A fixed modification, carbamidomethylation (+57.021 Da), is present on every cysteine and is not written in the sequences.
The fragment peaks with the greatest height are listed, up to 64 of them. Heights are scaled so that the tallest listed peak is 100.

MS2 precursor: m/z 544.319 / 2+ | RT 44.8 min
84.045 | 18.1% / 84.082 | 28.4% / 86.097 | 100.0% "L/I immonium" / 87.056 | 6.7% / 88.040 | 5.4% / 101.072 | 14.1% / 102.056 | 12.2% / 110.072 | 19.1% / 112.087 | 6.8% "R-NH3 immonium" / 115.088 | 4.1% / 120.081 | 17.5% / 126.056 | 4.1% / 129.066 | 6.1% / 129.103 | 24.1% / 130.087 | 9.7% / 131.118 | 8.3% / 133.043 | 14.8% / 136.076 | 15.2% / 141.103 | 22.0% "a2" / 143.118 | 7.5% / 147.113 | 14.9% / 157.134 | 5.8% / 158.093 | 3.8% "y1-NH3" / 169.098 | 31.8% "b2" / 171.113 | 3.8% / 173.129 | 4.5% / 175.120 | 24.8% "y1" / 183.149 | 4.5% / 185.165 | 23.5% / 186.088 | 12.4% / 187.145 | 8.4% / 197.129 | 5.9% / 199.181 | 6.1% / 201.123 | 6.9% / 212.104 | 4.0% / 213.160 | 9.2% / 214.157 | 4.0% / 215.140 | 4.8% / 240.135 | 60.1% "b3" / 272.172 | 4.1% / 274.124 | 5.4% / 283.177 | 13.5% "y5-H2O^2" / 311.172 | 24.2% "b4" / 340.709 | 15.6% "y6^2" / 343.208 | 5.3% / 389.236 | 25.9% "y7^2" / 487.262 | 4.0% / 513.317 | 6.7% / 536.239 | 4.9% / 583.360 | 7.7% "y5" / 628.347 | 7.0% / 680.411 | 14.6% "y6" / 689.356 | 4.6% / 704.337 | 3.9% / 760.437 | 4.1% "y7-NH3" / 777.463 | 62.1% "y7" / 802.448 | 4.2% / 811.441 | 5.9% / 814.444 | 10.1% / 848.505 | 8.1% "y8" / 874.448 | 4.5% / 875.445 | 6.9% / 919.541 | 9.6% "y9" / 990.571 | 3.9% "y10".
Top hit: PAAAPPPTPLR - near certain, 99%
Modifications: none | Molecular formula: C50H82N14O13 | Explained intensity: 52% | Backbone bonds with an ion: 7 of 10 | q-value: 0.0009 | From protein: Transcription factor JunD (JUND, P17535) | Position in protein: 64-74 | Observed mass: 1086.623 Da | Residues whose order the peaks leave open: P7-L10

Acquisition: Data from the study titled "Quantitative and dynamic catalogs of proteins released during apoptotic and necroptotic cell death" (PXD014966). Origin (species): Homo sapiens. Sample conditions: time: 7 h; method: label-free. Enzymatic digestion was performed using trypsin. Precursor fragmentation: HCD.